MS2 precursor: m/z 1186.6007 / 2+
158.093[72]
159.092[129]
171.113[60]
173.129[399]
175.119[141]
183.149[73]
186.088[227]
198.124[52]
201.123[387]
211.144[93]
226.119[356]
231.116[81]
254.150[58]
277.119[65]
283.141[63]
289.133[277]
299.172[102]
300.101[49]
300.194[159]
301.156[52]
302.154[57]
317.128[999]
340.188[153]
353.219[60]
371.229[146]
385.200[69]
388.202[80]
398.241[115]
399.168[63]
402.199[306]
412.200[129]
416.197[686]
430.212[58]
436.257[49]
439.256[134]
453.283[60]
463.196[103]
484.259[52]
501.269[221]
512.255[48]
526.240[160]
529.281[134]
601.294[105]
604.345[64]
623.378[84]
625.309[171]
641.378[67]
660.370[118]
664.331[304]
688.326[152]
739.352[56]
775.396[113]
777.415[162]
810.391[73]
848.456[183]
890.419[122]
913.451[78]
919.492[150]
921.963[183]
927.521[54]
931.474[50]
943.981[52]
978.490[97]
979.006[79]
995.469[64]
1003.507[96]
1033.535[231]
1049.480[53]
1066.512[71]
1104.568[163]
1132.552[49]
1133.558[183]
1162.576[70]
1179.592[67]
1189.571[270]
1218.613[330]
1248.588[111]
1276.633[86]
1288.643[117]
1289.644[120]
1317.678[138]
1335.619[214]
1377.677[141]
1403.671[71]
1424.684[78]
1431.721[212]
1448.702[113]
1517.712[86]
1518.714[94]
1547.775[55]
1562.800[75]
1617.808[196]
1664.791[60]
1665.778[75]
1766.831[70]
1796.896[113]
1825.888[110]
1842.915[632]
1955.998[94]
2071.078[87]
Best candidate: FEWISFK[+57.0215]TNENAMISTLAGR
Probability: 0.40
Other possibilities: something else, 0.60
Peak identities:
* 158.093 = y1-NH3
* 159.092 = W immonium
* 175.119 = y1
* 277.119 = b2
* 463.196 = b3
* 604.345 = y6
* 810.391 = b6
* 848.456 = y8
* 919.492 = y9
* 978.490 = b7-NH3
* 1033.535 = y10
* 1162.576 = y11
* 1276.633 = y12
* 1377.677 = y13
* 1562.800 = y14
* 1796.896 = y16

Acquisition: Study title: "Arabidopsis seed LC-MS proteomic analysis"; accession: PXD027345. The sample was taken from Arabidopsis thaliana. Sample details: strain: Columbia-0; material: germinating seeds; genotype: wild type; extract: total protein, chloroform/methanol precipitation, tryptic digest. Protease: trypsin. How were the spectra acquired? On Q Exactive HF, using HCD.